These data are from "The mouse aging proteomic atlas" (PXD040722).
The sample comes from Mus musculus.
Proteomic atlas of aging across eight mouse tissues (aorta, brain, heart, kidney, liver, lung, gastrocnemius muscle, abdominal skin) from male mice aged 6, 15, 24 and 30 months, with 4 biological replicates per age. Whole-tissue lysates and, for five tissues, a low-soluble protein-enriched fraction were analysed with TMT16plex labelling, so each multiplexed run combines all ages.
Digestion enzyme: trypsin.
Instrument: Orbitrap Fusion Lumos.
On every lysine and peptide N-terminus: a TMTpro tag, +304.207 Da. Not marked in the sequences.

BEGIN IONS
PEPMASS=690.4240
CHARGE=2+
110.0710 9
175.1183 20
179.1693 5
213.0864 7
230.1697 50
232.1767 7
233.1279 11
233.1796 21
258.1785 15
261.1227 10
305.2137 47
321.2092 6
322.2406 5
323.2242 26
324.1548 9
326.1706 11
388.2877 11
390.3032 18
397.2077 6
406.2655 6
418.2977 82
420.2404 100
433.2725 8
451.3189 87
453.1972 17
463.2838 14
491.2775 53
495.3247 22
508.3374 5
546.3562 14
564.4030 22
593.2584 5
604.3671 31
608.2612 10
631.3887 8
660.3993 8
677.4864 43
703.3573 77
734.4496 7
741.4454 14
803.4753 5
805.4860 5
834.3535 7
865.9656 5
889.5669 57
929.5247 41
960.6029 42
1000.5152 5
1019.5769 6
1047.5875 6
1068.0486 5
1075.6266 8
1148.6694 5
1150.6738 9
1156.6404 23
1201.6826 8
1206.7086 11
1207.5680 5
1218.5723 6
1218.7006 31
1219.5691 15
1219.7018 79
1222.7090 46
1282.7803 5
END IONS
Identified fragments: y1 +K at 451.3189; y2 +L at 564.4030; y3 +L at 677.4864; y5 +PD at 889.5669; y6 +A at 960.6029; b1 +D at 420.2404; b2 +A at 491.2775; b4 +PD at 703.3573; b6 +LL at 929.5247; a2 at 463.2838; int. PDL at 326.1706; int. APDL at 397.2077; intact tag at 305.2137
Peptide call: DAPDLLK
Est. probability: 60%
Lower-ranked matches: DAPDILK (confidence 30%)
The sequence fits with Ile and with Leu.
Observed mass: 1378.833 Da